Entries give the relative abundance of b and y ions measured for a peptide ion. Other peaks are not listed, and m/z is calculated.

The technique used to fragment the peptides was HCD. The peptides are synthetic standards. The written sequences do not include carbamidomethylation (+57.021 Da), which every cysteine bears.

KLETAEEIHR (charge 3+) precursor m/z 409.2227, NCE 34
312.1779 999 (y2+)
175.1190 719 (y1+)
425.2619 619 (y3+)
554.3045 490 (y4+)
683.3471 280 (y5+)
156.5926 210 (y2++)
855.4319 190 (y7+)
754.3842 180 (y6+)
213.1346 170 (y3++)
543.3137 150 (b5+)
472.2766 110 (b4+)
428.2196 100 (y7++)
371.2289 90 (b3+)
672.3563 90 (b6+)
377.6957 80 (y6++)
242.1863 60 (b2+)
801.3989 60 (b7+)
342.1772 50 (y5++)
984.4745 50 (y8+)
492.7409 40 (y8++)
277.6559 30 (y4++)
549.2829 20 (y9++)

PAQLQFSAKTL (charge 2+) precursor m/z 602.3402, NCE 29
297.1557 999 (b3+)
536.7929 619 (b10++)
233.1496 529 (y2+)
169.0972 420 (b2+)
538.2984 360 (b5+)
410.2398 330 (b4+)
666.3821 330 (y6+)
907.5247 300 (y8+)
1035.5834 290 (y9+)
361.2445 260 (y3+)
794.4407 250 (y7+)
971.5309 250 (b9+)
843.4359 240 (b8+)
519.3137 230 (y5+)
1106.6205 220 (y10+)
685.3668 200 (b6+)
432.2816 130 (y4+)
772.3988 110 (b7+)
132.1019 70 (y1+)
518.2953 60 (y9++)
486.2691 50 (b9++)
553.8138 20 (y10++)
1072.5786 20 (b10+)

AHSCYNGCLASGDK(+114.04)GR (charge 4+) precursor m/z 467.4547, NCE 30
733.3588 999 (y6+)
804.3959 669 (y7+)
456.1660 609 (b4+)
646.3267 609 (y5+)
367.1830 559 (y6++)
395.6505 529 (b7++)
209.1033 350 (b2+)
474.2783 340 (y3+)
402.7016 310 (y7++)
619.2293 290 (b5+)
589.3052 240 (y4+)
790.2937 240 (b7+)
232.1404 220 (y2+)
323.6670 200 (y5++)
917.4799 170 (y8+)
459.2436 160 (y8++)
295.1562 130 (y4++)
567.7697 80 (y10++)
175.1190 60 (y1+)
539.2589 50 (y9++)
950.3243 50 (b8+)
367.1398 40 (b6++)
237.6428 30 (y3++)
310.1183 30 (b5++)

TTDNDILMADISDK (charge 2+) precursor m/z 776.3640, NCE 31
892.4445 999 (y8+)
779.3604 629 (y7+)
648.3199 410 (y6+)
349.1718 320 (y3+)
462.2558 230 (y4+)
577.2828 230 (y5+)
1005.5285 230 (y9+)
1349.6254 230 (y12+)
203.1026 210 (b2+)
547.1995 190 (b5+)
1120.5554 160 (y10+)
1234.5984 110 (y11+)
147.1128 100 (y1+)
262.1397 70 (y2+)
660.2835 40 (b6+)
773.3676 30 (b7+)
432.1725 20 (b4+)

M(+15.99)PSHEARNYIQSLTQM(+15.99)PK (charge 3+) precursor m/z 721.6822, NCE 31
244.1656 999 (y2+)
551.7404 490 (b9++)
820.4233 490 (y7+)
916.4596 454 (y15++)
948.4819 454 (y8+)
847.9302 381 (y14++)
245.0954 363 (b2+)
620.3073 327 (y5+)
608.2824 309 (b10++)
959.9756 291 (y16++)
672.3117 236 (b11++)
147.1128 218 (y1+)
783.4089 218 (y13++)
391.2010 182 (y3+)
715.8277 182 (b12++)
1008.5020 182 (y17++)
332.1275 145 (b3+)
470.2087 127 (b8++)
886.9229 127 (b15++)
733.3913 109 (y6+)
772.3698 54 (b13++)
822.8936 54 (b14++)
1061.5659 54 (y9+)
1215.5575 54 (b10+)
413.1872 36 (b7++)
469.1864 36 (b4+)
474.7446 36 (y8++)
519.2595 36 (y4+)
598.2290 36 (b5+)

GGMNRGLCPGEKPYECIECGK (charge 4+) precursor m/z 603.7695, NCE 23
783.8500 999 (y13++)
522.9024 260 (y13+++)
423.6891 190 (b8++)
686.3403 140 (b7+)
846.3709 90 (b8+)
576.2460 70 (y14+++)
722.9958 70 (y18+++)
735.3236 60 (y12++)
863.8653 50 (y14++)
343.6738 40 (b7++)
493.2075 40 (y4+)
766.6760 40 (y19+++)
1155.4810 40 (y9+)
766.3222 30 (y6+)
364.1649 20 (y3+)
516.2347 20 (b5+)
606.2916 20 (y5+)
642.2916 20 (y10++)
823.8743 20 (b15++)
573.2562 10 (b6+)
706.8129 10 (y11++)